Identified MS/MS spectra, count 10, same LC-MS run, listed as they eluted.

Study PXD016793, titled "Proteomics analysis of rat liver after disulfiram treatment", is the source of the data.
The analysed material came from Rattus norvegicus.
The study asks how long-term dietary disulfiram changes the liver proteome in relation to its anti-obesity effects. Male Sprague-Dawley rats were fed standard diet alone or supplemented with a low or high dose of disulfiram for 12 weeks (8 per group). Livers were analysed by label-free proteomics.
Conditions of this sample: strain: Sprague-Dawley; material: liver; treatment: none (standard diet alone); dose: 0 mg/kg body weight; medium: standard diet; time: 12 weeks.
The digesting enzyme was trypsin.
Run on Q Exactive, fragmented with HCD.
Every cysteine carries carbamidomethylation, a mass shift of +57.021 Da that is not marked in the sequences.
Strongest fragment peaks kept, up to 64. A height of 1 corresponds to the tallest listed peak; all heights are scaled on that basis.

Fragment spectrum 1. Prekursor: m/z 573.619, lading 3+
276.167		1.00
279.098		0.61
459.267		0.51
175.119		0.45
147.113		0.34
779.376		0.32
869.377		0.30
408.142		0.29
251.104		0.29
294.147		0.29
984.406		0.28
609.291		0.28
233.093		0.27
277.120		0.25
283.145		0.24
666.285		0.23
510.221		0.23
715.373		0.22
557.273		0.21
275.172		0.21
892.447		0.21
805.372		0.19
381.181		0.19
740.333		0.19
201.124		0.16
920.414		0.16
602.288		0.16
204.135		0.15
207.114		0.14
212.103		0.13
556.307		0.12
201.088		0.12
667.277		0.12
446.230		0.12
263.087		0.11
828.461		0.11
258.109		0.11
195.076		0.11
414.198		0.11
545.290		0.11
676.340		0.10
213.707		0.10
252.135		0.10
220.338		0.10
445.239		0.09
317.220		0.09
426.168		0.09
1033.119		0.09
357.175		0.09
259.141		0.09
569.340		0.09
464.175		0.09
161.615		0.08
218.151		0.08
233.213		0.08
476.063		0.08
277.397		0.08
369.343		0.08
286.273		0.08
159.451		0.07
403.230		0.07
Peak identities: y1+ (175.119), b2-NH3+ (195.076), b2+ (212.103), y2-NH3+ (259.141), y2+ (276.167), b3-NH3+ (294.147), y6-H2O++ (381.181), b8++ (414.198), y5-CH4SO+ (602.288), y5+ (666.285), y6-CH4SO+ (715.373), y6+ (779.376), y7-CH4SO+ (828.461), y7+ (892.447)
Top hit: NPVHNGHALLM(+15.99)QDTR (highly likely)
PTMs: oxidation on M11 | Monoisotopic mass: 1717.8318 Da | Explained intensity: 32%
Likely also present: YDEMVESM(+15.99)K (2+, m/z 574.24): y1+ (147.113), b2+ (279.098), b3+ (408.142), y4+ (510.221), y5+ (609.291), y6+ (740.333), y7+ (869.377), y8+ (984.406)

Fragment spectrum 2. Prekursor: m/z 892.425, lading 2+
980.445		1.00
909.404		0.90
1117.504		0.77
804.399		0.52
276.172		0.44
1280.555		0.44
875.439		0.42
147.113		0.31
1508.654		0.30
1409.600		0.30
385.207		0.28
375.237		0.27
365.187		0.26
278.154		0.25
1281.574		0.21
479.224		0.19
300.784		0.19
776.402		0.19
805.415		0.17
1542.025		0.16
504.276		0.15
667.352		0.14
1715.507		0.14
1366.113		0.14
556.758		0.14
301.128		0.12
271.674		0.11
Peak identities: y1+ (147.113), b2+ (276.172), y2+ (278.154), internal YH (301.128), y3+ (365.187), b3+ (375.237), y4+ (479.224), b4+ (504.276), b5+ (667.352), a6+ (776.402), b6+ (804.399), b7+ (875.439), y9+ (909.404), y10+ (980.445), y11+ (1117.504), y12+ (1280.555), y13+ (1409.600), y14+ (1508.654)
Top hit: FKVEYHAGGSTQNSMK (almost certain)
PTMs: none | Monoisotopic mass: 1782.8359 Da | Explained intensity: 82% | Protein match: Adenosine kinase (Adk, Q64640) | Position in protein: 72-87

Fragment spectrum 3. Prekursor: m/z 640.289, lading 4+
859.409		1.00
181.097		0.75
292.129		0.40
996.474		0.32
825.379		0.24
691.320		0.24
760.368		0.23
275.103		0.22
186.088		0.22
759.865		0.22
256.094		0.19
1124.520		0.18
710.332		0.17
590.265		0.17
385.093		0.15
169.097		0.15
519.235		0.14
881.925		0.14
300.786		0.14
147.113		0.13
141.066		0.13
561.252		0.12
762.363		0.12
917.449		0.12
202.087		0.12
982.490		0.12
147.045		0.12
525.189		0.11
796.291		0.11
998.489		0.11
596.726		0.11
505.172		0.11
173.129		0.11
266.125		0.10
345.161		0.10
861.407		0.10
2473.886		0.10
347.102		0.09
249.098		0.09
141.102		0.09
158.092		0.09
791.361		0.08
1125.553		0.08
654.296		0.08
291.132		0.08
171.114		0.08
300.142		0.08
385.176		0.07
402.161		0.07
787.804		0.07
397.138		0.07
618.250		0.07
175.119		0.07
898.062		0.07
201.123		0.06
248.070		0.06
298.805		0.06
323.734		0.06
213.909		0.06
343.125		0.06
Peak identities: internal PA-CO (141.102), y1-NH3+ (158.092), internal PA (169.097), y1+ (175.119), internal QG (186.088), internal CS (248.070), internal HQ (266.125), b2-NH3+ (275.103), b2+ (292.129), internal CAL (345.161), internal DCA (347.102), internal QGTD (402.161), y4+ (519.235), y5+ (590.265), y6+ (691.320), y13++ (710.332), y14++ (759.865), y14++ isotope (760.368), y7+ (762.363), b7+ (796.291), y15++ (825.379), y8+ (859.409), y16++ (881.925), y17++ (917.449), y9+ (996.474), y10+ (1124.520)
Top hit: YQGTDCALMVSAHQHPATACSPR (almost certain)
PTMs: only the fixed ones | Monoisotopic mass: 2557.1260 Da | Explained intensity: 57% | Protein match: 5-oxoprolinase (Oplah, P97608) | Position in protein: 582-604

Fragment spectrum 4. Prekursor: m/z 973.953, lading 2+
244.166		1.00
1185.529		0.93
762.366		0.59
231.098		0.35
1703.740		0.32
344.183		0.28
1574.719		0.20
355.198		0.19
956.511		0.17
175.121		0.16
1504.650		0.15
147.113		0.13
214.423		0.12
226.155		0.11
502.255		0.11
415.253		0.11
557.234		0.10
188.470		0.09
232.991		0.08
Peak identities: y1+ (147.113), y2-H2O+ (226.155), b2+ (231.098), y2+ (244.166), b3+ (344.183), y3-H2O+ (355.198), y4+ (502.255), y6+ (762.366), b11+ (1185.529), y13+ (1504.650), b14+ (1574.719), b15+ (1703.740)
Top hit: TEIVPDRDGSDPYEEPK (almost certain)
PTMs: none | Monoisotopic mass: 1945.8905 Da | Explained intensity: 84% | Protein match: Ethanolamine-phosphate cytidylyltransferase (Pcyt2, O88637) | Position in protein: 328-344

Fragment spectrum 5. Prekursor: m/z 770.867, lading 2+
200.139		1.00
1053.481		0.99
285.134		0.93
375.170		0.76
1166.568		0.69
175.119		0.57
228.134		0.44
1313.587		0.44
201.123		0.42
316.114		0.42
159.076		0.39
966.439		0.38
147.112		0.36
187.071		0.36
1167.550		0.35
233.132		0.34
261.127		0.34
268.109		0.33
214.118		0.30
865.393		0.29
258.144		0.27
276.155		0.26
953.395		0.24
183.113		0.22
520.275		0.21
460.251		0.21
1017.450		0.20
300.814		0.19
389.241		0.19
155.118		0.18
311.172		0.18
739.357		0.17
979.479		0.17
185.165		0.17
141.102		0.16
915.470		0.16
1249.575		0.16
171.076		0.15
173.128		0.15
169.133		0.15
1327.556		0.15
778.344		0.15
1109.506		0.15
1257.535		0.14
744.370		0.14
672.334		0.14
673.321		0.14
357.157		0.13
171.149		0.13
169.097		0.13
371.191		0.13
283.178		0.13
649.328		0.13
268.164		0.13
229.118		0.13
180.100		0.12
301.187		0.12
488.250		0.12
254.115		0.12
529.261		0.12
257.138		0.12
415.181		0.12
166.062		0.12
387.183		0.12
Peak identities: y1+ (147.112), a2+ (200.139), b2+ (228.134), y2-H2O+ (258.144), y2+ (276.155), b3-CH4SO+ (311.172), b3-H2O+ (357.157), b3+ (375.170), y3+ (389.241), b4+ (488.250), y4+ (520.275), y5+ (649.328), y7+ (865.393), y8+ (966.439), y9+ (1053.481), y10+ (1166.568), y11+ (1313.587)
Top hit: NLM(+15.99)LSTSEEMIEK (almost certain)
PTMs: oxidation on M3 | Monoisotopic mass: 1539.7160 Da | Explained intensity: 40%

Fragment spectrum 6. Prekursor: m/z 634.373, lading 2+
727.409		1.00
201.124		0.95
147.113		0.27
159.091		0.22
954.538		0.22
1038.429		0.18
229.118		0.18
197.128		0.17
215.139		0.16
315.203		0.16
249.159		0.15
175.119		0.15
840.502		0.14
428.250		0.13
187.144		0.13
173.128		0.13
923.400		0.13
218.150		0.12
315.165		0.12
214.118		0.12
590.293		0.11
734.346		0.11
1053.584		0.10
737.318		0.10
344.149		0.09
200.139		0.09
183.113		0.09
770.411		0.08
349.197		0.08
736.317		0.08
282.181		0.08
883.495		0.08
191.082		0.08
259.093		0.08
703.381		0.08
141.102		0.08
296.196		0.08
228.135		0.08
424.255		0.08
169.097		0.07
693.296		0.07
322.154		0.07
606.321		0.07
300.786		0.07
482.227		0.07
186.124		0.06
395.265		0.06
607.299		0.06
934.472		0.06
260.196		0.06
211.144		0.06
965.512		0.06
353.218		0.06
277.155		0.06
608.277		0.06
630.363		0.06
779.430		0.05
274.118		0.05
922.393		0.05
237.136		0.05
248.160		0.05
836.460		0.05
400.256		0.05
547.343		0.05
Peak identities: y1+ (175.119), a2+ (187.144), b2-H2O+ (197.128), b2+ (215.139), internal LPA (282.181), b3-H2O+ (296.196), internal TVN (315.165), a4+ (400.256), internal VNLP (424.255), b4+ (428.250), y6+ (630.363), y7+ (727.409), b8-NH3+ (779.430), y8+ (840.502), y9+ (954.538)
Top hit: ITVNLPASTPVR (almost certain)
PTMs: none | Monoisotopic mass: 1266.7296 Da | Explained intensity: 33%

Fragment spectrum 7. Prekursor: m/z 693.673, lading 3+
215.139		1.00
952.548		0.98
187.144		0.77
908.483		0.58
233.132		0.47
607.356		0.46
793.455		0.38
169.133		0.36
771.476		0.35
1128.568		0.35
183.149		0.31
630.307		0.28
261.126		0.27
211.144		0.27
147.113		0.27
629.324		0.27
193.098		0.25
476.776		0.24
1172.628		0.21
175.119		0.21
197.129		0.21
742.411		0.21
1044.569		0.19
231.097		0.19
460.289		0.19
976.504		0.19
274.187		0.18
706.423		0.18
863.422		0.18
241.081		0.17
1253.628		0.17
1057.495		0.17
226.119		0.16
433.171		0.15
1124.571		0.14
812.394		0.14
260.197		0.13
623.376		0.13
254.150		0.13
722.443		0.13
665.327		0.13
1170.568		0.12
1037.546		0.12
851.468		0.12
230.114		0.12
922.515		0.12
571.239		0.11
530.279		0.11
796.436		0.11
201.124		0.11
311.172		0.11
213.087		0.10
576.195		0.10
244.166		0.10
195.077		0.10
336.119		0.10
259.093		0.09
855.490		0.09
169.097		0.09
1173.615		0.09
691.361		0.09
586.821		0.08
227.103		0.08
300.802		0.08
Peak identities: y1+ (147.113), b5+ (571.239), y8+ (1057.495), y9+ (1170.568)
Top hit: QSEPEPQILDFQTQQYK (highly likely)
PTMs: none | Monoisotopic mass: 2077.9956 Da | Explained intensity: 5% | Protein match: Peroxisomal acyl-coenzyme A oxidase 1 (Acox1, P07872) | Position in protein: 314-330
Likely also present: M(+15.99)LTQPLKESDAEVYSIIK (3+, m/z 694.37): y2+ (260.197), b2+ (261.126), y5+ (623.376), y6+ (722.443), y9+ (1037.546), y11+ (1253.628)

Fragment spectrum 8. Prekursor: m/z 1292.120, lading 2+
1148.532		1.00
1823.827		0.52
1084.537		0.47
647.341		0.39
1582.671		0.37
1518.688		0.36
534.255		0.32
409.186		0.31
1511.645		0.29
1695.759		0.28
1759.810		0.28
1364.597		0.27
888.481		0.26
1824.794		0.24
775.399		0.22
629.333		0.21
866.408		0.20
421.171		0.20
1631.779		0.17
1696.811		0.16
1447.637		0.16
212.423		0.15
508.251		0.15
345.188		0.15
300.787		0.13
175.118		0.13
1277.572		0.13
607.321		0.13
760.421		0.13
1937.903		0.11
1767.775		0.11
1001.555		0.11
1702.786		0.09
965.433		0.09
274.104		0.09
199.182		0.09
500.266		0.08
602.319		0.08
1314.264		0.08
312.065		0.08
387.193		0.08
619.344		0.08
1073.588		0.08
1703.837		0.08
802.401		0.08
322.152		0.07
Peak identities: y1+ (175.118), a2+ (199.182), internal SGE (274.104), y2+ (322.152), y3-CH4SO+ (345.188), y3+ (409.186), internal SGEF (421.171), b5+ (500.266), y4+ (508.251), y5+ (607.321), a6+ (619.344), b6-H2O+ (629.333), b6+ (647.341), b7+ (760.421), y8-CH4SO+ (802.401), y8+ (866.408), b9+ (888.481), b10+ (1001.555), y11-CH4SO+ (1084.537), y11+ (1148.532), y12+ (1277.572), y13+ (1364.597), y14-CH4SO+ (1447.637), y14+ (1511.645), y15-CH4SO+ (1518.688), y15+ (1582.671), y16+ (1695.759), y18-CH4SO+ (1759.810), y18+ (1823.827)
Top hit: LISGEFIGALAM(+15.99)SEPNAGSDVVSM(+15.99)R (almost certain)
PTMs: oxidation on M12 and oxidation on M24 | Monoisotopic mass: 2582.2356 Da | Explained intensity: 75% | Protein match: Isovaleryl-CoA dehydrogenase, mitochondrial (Ivd, P12007) | Position in protein: 154-178

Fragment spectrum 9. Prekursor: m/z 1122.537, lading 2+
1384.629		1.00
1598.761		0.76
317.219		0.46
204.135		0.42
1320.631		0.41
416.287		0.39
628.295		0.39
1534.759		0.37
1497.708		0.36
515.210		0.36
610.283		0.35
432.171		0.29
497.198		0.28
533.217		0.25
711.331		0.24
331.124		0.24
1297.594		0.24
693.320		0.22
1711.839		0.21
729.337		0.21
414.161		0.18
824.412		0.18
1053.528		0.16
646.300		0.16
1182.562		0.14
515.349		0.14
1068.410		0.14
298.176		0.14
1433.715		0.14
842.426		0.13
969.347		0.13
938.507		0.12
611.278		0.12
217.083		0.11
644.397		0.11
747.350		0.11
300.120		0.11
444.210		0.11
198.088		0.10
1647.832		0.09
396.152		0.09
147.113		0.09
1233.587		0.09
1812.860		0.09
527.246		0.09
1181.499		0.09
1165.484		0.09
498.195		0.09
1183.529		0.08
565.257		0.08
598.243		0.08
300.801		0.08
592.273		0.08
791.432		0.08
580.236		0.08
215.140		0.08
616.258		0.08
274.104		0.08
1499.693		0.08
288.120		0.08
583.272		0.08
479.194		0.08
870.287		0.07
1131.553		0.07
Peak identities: y1+ (147.113), b3-H2O+ (198.088), y2+ (204.135), internal TI (215.140), internal DT (217.083), internal SAD (274.104), internal ADT (288.120), y3+ (317.219), b4+ (331.124), b5-H2O+ (414.161), y4+ (416.287), b5+ (432.171), b6-H2O+ (515.210), y5+ (515.349), b6+ (533.217), y10-NH3++ (583.272), b7-H2O+ (628.295), y6+ (644.397), b7+ (646.300), b8-H2O+ (729.337), b8+ (747.350), y7+ (791.432), b9-H2O+ (842.426), y8+ (938.507), y9+ (1053.528), y10+ (1182.562), y11+ (1297.594), y12-CH4SO+ (1320.631), y12+ (1384.629), y13-CH4SO+ (1433.715), y13+ (1497.708), y14-CH4SO+ (1534.759), y14+ (1598.761), y15+ (1711.839)
Top hit: GSADTTITISDEDFM(+15.99)EVVLGK (almost certain)
PTMs: oxidation on M15 | Monoisotopic mass: 2243.0515 Da | Explained intensity: 70% | Protein match: Peroxisomal multifunctional enzyme type 2 (Hsd17b4, P97852) | Position in protein: 681-701

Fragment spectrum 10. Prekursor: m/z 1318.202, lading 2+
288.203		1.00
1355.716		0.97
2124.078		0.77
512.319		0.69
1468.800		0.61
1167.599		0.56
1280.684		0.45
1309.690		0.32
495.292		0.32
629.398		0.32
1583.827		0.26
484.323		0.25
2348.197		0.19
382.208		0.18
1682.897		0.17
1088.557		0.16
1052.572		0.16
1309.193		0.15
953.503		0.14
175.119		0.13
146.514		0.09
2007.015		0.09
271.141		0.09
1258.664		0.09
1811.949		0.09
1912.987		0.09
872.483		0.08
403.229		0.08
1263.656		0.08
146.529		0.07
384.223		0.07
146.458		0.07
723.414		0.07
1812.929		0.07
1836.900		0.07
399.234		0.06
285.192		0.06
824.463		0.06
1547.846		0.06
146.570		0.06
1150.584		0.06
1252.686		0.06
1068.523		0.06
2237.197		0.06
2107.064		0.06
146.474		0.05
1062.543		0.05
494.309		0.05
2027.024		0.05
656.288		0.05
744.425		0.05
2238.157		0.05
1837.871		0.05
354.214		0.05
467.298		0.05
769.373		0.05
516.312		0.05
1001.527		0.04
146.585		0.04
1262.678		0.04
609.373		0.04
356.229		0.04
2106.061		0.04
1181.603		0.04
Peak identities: y1+ (175.119), internal GVN (271.141), b3+ (285.192), y2+ (288.203), b4-NH3+ (382.208), internal GVNL (384.223), b4+ (399.234), y3+ (403.229), a5+ (484.323), b5-H2O+ (494.309), b5-NH3+ (495.292), b5+ (512.319), y4+ (516.312), b6+ (609.373), y5+ (629.398), internal PNTEVD (656.288), b7+ (723.414), y6+ (744.425), b8+ (824.463), y7+ (872.483), b9+ (953.503), y8+ (1001.527), b10+ (1052.572), y19++ (1062.543), y9+ (1088.557), b11-NH3+ (1150.584), b11+ (1167.599), a12+ (1252.686), y11+ (1258.664), b12-H2O+ (1262.678), b12-NH3+ (1263.656), b12+ (1280.684), prec-H2O++ (1309.193), prec-NH3++ (1309.690), y12+ (1355.716), y13+ (1468.800), b15+ (1547.846), y14+ (1583.827), y15+ (1682.897), y16+ (1811.949), y17+ (1912.987), b19+ (2007.015), y18+ (2027.024), y19-H2O+ (2106.061), y19-NH3+ (2107.064), y19+ (2124.078), b22+ (2348.197)
Top hit: KGVNLPNTEVDLPGLSEQDLLDLR (almost certain)
PTMs: none | Monoisotopic mass: 2634.3865 Da | Explained intensity: 91% | Protein match: Pyruvate kinase PKLR (Pklr, P12928) | Position in protein: 250-273